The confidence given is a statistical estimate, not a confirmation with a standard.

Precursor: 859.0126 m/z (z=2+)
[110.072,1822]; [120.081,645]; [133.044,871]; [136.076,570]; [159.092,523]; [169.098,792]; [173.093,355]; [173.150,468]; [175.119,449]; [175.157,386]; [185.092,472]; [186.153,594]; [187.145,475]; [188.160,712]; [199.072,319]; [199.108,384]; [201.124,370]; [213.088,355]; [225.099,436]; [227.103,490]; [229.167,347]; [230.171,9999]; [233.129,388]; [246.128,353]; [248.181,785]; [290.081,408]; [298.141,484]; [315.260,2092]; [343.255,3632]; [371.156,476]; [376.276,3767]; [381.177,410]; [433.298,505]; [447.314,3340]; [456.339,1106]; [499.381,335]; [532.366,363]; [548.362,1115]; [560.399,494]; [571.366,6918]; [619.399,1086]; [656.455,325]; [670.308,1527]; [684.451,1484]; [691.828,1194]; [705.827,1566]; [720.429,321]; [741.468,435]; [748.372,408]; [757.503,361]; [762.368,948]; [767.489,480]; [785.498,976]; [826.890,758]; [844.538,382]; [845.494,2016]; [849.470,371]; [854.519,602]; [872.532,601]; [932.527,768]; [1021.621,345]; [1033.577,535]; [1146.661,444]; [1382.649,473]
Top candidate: (tmt)-LLN(deam)LTSPEATAK(tmt) [0.99]
Monoisotopic mass: 1716.0075 Da
Explained intensity: 66%
Bond coverage: 10 of 11
Protein: Ectonucleoside triphosphate diphosphohydrolase 2 (Entpd2, O55026)
Residues whose order the peaks leave open: P7-E8
Peaks accounted for:
| m/z | ion |
|---|---|
| 173.093 | AT internal |
| 185.092 | SP internal |
| 199.108 | PE-CO internal |
| 227.103 | PE internal |
| 230.171 | tag ion |
| 298.141 | PEA internal |
| 315.260 | a1 |
| 343.255 | b1 |
| 376.276 | y1 |
| 447.314 | y2 |
| 456.339 | b2 |
| 548.362 | y3 |
| 571.366 | b3 |
| 619.399 | y4 |
| 656.455 | a4 |
| 684.451 | b4 |
| 757.503 | a5 |
| 767.489 | b5-H2O |
| 785.498 | b5 |
| 844.538 | a6 |
| 845.494 | y6 |
| 854.519 | b6-H2O |
| 872.532 | b6 |
| 932.527 | y7 |
| 1033.577 | y8 |
| 1146.661 | y9 |

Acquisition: This sample is of Mus musculus origin. Experimental condition: strain: C57BL/6J; material: pancreatic islets.